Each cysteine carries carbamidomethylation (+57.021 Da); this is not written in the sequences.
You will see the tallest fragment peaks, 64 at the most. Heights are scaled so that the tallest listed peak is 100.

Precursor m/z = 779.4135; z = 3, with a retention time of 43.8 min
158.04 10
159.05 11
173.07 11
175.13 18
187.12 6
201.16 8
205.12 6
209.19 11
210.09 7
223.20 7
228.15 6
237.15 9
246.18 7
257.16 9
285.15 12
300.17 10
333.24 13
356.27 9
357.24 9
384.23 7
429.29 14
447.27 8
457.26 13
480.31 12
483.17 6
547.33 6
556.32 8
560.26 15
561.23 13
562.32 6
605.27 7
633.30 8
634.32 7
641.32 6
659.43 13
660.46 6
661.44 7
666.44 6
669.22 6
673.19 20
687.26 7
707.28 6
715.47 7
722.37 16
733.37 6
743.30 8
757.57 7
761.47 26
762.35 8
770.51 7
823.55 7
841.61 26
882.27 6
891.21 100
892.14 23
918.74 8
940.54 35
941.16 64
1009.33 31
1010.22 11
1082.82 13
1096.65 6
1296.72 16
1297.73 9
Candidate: TAFHVVTQRPGFATTPYTVSR - 99%
PTMs: none | Formula: C106H162N30O30 | Precursor error: +4.9 ppm | Explained intensity: 45% | Bond coverage: 10 of 20 | Organism: Trypanosoma brucei | Observed mass: 2335.219 Da
Peak identities:
| m/z | ion |
|---|---|
| 158.04 | y1-NH3 |
| 173.07 | b2 |
| 175.13 | y1 |
| 457.26 | b4 |
| 556.32 | b5 |
| 560.26 | b10-H2O++ |
| 659.43 | b18+++ |
| 673.19 | y18+++ |
| 722.37 | y6 |
| 757.57 | b14++ |
| 823.55 | y7 |
| 841.61 | y15++ |
| 891.21 | y16++ |
| 940.54 | y17++ |
| 1009.33 | y18++ |
| 1082.82 | y19++ |
| 1296.72 | y12 |
| 1297.73 | y12 isotope |

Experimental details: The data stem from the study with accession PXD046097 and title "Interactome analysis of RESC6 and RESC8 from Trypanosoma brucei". The sample was obtained from Trypanosoma brucei. Biotin labelling (100 µM, 20 min), mitochondrial isolation, streptavidin bead pulldown, SDS-aided on-bead precipitation and trypsin digestion; nano-LC on a 65 cm CSH C18 column, Orbitrap Fusion Lumos, DDA with HCD and ion trap MS2. Sample details: strain: procyclic form 29-13; material: mitochondrial extract; extract: streptavidin pulldown of biotinylated proteins; genotype: parental (no TurboID). Protein digestion was performed with trypsin. Fragmentation by HCD; spectra measured on Orbitrap Fusion Lumos. Fragment m/z values are accurate only to about 0.5.